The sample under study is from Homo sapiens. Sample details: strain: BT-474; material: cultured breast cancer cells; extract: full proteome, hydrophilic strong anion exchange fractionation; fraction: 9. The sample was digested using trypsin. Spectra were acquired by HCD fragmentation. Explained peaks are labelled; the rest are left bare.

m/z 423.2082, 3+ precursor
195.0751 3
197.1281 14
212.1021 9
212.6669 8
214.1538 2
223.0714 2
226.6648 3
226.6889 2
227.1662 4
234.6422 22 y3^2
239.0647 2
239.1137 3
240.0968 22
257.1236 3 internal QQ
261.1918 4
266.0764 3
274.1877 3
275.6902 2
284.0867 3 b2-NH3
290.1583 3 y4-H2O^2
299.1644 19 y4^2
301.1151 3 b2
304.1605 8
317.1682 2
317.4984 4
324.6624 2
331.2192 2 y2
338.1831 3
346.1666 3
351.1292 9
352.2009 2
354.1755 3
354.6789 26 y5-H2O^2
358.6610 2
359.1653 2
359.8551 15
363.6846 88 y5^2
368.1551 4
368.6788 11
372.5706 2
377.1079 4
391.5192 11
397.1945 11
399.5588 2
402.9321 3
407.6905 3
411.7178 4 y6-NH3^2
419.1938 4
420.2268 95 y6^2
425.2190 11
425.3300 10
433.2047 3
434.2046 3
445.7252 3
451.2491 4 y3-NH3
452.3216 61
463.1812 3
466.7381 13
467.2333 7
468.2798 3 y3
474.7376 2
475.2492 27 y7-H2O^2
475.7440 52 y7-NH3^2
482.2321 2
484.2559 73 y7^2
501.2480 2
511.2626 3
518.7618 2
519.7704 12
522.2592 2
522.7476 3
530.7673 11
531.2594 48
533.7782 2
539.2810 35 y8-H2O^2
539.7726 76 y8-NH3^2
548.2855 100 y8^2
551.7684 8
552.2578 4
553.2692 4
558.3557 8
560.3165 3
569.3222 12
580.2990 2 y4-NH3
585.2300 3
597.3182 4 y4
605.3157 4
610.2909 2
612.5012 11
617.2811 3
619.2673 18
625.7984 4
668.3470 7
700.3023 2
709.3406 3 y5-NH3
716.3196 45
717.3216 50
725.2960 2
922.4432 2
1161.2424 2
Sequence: (carb)-EQQIEEHRR
Reliability: 99%
Modifications: carbamylation on the N-terminus
Theoretical neutral mass: 1266.6065 Da
Matched intensity: 52%
Backbone bonds with an ion: 7 of 8
From protein: Drebrin (DBN1, Q16643)
Order not fixed by the main ion series: none